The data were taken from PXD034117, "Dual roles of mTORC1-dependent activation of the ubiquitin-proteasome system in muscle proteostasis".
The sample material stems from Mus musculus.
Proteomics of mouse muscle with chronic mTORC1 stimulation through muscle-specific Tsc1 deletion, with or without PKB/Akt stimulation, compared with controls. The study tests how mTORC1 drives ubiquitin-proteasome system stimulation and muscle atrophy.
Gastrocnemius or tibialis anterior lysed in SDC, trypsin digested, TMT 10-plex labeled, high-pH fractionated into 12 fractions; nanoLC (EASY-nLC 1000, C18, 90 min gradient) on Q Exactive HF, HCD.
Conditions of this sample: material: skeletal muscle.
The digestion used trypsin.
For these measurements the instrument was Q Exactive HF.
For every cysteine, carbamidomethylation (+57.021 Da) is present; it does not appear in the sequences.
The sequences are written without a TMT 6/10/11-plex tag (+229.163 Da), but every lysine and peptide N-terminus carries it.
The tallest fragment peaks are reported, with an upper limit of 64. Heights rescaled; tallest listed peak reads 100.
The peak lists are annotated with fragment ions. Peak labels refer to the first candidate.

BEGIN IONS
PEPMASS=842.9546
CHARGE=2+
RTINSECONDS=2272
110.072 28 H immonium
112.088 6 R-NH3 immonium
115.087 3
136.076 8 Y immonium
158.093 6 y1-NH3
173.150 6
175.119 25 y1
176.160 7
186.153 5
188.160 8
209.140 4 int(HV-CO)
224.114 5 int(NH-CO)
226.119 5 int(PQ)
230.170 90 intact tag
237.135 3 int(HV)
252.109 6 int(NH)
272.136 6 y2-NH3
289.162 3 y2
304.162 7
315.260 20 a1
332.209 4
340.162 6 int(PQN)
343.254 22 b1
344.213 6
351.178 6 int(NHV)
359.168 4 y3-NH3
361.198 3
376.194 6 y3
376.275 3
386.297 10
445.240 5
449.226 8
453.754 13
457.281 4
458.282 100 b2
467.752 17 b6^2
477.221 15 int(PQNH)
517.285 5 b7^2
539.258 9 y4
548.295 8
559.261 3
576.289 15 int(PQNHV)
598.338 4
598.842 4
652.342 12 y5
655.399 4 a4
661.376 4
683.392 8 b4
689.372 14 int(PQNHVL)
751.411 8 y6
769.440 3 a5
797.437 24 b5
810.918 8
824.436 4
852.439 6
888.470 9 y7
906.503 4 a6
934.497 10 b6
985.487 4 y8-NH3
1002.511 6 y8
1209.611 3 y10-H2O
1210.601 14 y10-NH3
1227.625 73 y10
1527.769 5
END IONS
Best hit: LDPQNHVLYSNR - 0.99
Modifications: only the fixed ones
Error: +3.0 ppm
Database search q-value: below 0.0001
Protein: Stress-induced-phosphoprotein 1 (Stip1, Q60864)
Residues: 33-44
Organism: Mus musculus
Neutral mass: 1683.895 Da
Order not fixed by the main ion series: P3-Q4